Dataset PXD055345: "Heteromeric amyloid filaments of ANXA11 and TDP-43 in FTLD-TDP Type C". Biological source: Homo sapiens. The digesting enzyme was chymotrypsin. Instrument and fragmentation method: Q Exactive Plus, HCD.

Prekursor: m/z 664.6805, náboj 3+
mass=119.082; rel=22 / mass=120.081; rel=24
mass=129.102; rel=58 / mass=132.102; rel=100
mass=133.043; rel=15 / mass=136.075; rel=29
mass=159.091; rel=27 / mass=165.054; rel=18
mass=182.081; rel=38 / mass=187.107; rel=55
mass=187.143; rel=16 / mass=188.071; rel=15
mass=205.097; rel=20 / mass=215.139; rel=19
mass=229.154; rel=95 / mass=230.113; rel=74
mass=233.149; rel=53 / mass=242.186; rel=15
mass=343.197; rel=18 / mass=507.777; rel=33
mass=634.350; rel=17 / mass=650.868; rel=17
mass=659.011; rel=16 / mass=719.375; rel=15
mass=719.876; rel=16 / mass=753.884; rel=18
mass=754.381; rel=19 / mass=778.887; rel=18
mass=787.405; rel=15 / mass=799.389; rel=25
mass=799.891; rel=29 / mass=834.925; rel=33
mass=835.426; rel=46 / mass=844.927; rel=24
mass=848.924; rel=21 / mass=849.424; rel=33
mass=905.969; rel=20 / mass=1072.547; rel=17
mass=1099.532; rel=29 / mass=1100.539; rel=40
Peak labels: y(1) = 132.102; y(2) = 233.149; b(2) = 230.113; b(3) = 343.197; b(14)²⁺ = 844.927; y(2)-H2O = 215.139; precursor-NH3³⁺ = 659.011; imm. W = 159.091
Possible peptides:
* TQLKTITSQWKEEDATL (prob. 90%)
Modified residues: none; Formula: C87H142N22O31; Error: -0.7 ppm; Intensity explained: 27%; Backbone bonds with an ion: 5 of 16; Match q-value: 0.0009; From protein: Methylmalonate-semialdehyde/malonate-semialdehyde dehydrogenase [acylating], mitochondrial (ALDH6A1, Q02252); Protein positions: 507-523; Taxon: Homo sapiens; Measured neutral mass: 1991.020 Da; Stretches of unproven order: T1-Q2, K4-D14